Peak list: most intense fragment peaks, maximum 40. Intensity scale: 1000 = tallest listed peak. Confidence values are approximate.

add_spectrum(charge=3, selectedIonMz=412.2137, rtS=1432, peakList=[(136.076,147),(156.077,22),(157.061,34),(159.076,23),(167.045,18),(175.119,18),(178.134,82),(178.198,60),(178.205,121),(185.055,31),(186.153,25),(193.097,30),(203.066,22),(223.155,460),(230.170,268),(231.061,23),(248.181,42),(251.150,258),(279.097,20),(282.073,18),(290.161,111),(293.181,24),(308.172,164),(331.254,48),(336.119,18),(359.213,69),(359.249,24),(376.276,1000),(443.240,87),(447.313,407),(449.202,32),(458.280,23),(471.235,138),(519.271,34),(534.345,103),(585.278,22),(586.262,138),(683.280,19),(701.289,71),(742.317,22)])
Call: HIGYDDSAK[TMT6plex], probability 0.99
Calculated mass: 1233.6193 Da
Cleavages seen: 7 of 8
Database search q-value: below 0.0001
Protein match: S-adenosylmethionine synthase isoform type-1 (Mat1a, Q91X83)
Organism: Mus musculus
Residues whose order the peaks leave open: H1-I2
Peak assignments:
ion	m/z
immonium Y	136.076
internal SA	159.076
internal DS-H2O	185.055
internal DS	203.066
a2	223.155
tag ion	230.170
internal DD	231.061
b2	251.150
internal YD	279.097
b3-H2O	290.161
b3	308.172
internal GYD	336.119
y1-NH3	359.249
y1	376.276
a4	443.240
y2	447.313
internal IGYD	449.202
b4	471.235
y3	534.345
b5	586.262
b6-H2O	683.280
b6	701.289

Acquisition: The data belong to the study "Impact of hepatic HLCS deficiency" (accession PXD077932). Organism: Mus musculus. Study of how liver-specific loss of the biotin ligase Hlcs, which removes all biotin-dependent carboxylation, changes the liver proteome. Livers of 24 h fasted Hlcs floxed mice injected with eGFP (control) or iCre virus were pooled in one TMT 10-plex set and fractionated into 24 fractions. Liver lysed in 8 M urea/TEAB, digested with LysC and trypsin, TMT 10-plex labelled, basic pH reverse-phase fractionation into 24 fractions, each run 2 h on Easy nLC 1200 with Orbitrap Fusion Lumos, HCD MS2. Recorded for this sample: run type: fraction series; material: liver; genotype: Hlcs floxed; time: 24 h fasted; tmt mix: eGFP-injected control and iCre-injected Hlcs liver knockout; fraction: 3. Cleaved with trypsin. Spectra were acquired by HCD fragmentation; the instrument was Orbitrap Fusion Lumos.